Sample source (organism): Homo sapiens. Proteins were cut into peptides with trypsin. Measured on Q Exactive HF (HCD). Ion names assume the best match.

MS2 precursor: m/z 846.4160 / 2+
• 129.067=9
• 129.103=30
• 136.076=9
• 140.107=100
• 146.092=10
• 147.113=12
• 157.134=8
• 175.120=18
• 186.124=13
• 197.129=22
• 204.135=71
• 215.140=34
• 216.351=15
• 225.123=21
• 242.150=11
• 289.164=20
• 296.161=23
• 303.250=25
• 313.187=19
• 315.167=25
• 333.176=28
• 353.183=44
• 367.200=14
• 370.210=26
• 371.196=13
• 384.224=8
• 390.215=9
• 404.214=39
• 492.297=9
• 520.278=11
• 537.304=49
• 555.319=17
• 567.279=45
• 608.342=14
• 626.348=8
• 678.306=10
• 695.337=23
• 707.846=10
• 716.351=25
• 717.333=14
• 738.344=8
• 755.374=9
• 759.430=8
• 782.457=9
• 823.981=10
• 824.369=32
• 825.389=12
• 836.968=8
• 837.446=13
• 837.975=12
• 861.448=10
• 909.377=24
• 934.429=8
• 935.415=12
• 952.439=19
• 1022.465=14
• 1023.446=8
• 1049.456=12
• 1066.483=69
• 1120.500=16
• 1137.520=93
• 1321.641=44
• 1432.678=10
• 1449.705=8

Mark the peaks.
y1 147.11
y2 204.14
y3 333.18
y4 404.21
y5 567.28
y6 695.34
y8 952.44
y9 1066.48
y10 1137.52
y11 1321.64
y12 1449.71
b3 371.20
b4 555.32
b5 626.35
y1-H2O 129.10
y2-H2O 186.12
y3-H2O 315.17
y6-NH3 678.31
y8-H2O 934.43
y8-NH3 935.42
y9-NH3 1049.46
y10-NH3 1120.50
y12-NH3 1432.68
y12-H2O++ 716.35
b2-H2O 225.12
b3-H2O 353.18
b4-H2O 537.30
b5-H2O 608.34
a2 215.14
internal LQ 242.15
internal QK(+56.03) 313.19
internal K(+56.03)AN 370.21
internal QK(+56.03)A 384.22
imm Y 136.08

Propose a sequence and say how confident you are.
  ELQK(+56.03)ANQEQYAEGK, probability 90%

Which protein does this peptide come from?
Mortality factor 4-like protein 1 (MORF4L1, Q9UBU8), residues 114 to 127.

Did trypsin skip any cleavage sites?
Missed cleavages: none.

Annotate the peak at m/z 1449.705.
Peak m/z 1449.705 -> y12: the last 12 residues (QKANQEQYAEGK), charge 1+.